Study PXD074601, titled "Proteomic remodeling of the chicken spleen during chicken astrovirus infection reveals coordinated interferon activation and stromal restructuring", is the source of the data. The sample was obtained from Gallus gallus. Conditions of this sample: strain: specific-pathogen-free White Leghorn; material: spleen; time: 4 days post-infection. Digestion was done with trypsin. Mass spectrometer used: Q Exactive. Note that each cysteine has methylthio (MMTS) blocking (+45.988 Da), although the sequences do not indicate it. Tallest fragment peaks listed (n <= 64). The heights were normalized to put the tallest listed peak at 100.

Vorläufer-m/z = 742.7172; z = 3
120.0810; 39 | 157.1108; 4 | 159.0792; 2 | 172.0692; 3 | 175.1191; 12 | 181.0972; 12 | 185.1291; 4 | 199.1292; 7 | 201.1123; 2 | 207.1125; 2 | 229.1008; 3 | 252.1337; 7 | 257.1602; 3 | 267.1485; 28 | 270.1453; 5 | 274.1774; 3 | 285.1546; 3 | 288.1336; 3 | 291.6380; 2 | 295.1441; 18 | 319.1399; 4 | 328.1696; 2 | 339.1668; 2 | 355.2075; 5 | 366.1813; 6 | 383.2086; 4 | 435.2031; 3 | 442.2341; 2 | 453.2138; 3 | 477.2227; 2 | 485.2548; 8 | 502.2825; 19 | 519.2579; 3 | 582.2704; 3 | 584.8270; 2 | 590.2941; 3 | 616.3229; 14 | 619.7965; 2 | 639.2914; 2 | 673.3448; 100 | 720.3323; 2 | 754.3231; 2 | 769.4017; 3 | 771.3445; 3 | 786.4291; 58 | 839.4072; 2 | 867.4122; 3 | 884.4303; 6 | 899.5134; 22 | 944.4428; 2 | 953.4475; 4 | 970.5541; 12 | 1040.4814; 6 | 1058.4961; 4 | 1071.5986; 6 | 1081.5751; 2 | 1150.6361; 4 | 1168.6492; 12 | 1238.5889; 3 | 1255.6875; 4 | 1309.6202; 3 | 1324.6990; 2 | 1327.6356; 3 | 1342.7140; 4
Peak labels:
mz,ion
175.1191,y1 +R
502.2825,y4 +PMV
616.3229,y5 +N
673.3448,y6 +G
786.4291,y7 +L
899.5134,y8 +I
970.5541,y9 +A
1071.5986,y10 +T
1168.6492,y11 +P
584.8270,y11(2+)
1255.6875,y12 +S
1342.7140,y13 +S
295.1441,b2 +FF
366.1813,b3 +A
453.2138,b4 +S
771.3445,b7 +FGN
884.4303,b8 +L
1058.4961,b10 +SS
1327.6356,b13 +PTA
257.1602,y2-NH3
485.2548,y4-NH3
769.4017,y7-NH3
1150.6361,y11-H2O
1324.6990,y13-H2O
435.2031,b4-H2O
582.2704,b5-H2O
639.2914,b6-H2O
754.3231,b7-NH3
867.4122,b8-NH3
953.4475,b9-H2O
1040.4814,b10-H2O
1238.5889,b12-H2O
1309.6202,b13-H2O
267.1485,a2
185.1291,AI internal
229.1008,PM internal
252.1337,PTA-H2O internal
270.1453,PTA internal
285.1546,GNL internal
319.1399,FGN internal
328.1696,PMV internal
120.0810,imm(F)
Peptide call: FFASFGNLSSPTAILGNPMVR (99%)
Formula: C102H156N26O28S; Calculated mass: 2225.1303 Da; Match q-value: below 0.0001; Order not shown by the fragments: F5-N7, P18-V20